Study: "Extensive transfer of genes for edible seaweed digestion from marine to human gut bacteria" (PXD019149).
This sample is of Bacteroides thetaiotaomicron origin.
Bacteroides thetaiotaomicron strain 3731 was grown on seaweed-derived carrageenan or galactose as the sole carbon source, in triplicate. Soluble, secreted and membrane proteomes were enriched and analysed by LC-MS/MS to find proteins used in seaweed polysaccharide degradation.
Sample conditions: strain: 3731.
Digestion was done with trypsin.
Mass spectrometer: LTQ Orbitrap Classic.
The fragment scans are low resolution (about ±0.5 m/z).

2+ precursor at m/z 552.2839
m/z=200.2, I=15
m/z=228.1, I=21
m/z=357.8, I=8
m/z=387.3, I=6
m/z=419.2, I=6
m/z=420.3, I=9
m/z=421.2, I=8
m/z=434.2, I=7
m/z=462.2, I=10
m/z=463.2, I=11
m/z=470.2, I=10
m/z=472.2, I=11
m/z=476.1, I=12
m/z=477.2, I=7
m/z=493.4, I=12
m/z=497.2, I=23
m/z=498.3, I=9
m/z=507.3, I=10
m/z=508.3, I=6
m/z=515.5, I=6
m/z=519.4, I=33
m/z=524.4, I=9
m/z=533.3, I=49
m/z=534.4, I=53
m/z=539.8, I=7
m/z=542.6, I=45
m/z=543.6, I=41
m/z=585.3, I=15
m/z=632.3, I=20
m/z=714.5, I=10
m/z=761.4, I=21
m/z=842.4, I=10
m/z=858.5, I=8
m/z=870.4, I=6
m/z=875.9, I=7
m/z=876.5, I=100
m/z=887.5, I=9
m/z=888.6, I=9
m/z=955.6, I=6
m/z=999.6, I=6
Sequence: NLDEIGDLSK (prob. 99%)
Elemental formula: C46H78N12O19
Calculated mass: 1102.5506 Da
Intensity explained: 40%
Bonds covered: 6 of 9
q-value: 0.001
Neutral mass: 1102.553 Da
Fragment assignments: 200.2 a2, 228.1 b2, 462.2 y4, 472.2 b4, 519.4 y5, 585.3 b5, 632.3 y6, 761.4 y7, 842.4 a8, 858.5 y8-H2O, 870.4 b8, 876.5 y8